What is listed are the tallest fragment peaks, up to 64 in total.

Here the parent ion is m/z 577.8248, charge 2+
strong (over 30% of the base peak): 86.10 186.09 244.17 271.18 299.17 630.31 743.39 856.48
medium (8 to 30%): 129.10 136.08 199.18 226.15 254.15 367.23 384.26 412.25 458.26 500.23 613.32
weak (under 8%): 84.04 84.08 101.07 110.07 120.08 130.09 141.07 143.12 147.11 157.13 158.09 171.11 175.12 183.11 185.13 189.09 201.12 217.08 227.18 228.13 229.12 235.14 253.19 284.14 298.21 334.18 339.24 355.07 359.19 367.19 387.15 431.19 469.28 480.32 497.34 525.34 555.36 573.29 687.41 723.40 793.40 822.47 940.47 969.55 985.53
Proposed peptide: GGALLLGDVDPK
Match confidence: 0.99
Alternatives: none
Modifications: none
Precursor mass error: +0.7 ppm
Explained intensity: 79%
Cleavages seen: 9 of 11
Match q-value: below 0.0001
Source protein: Peptidase A1 domain-containing protein (NEZAVI_LOCUS11329, A0A9P0HIA7)
Order taken from the database: G1-A3
Peaks accounted for:
Imm-K-NH3 84.08
Imm-L/I 86.10
y1-H2O+ 129.10
y1-NH3+ 130.09
internal-LG-CO 143.12
y1+ 147.11
internal-AL-CO 157.13
a3+ 158.09
internal-LG 171.11
internal-AL 185.13
b3+ 186.09
internal-LL-CO 199.18
y2-H2O+ 226.15
internal-LL 227.18
y2+ 244.17
a4+ 271.18
internal-ALL 298.21
b4+ 299.17
y3+ 359.19
a5+ 384.26
internal-GDVD 387.15
b5+ 412.25
y4+ 458.26
a6+ 497.34
b6+ 525.34
y5+ 573.29
y6+ 630.31
y7+ 743.39
y8+ 856.48
y9+ 969.55

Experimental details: Organism of origin: Nezara viridula. Protease: trypsin. Instrument: Q Exactive Plus.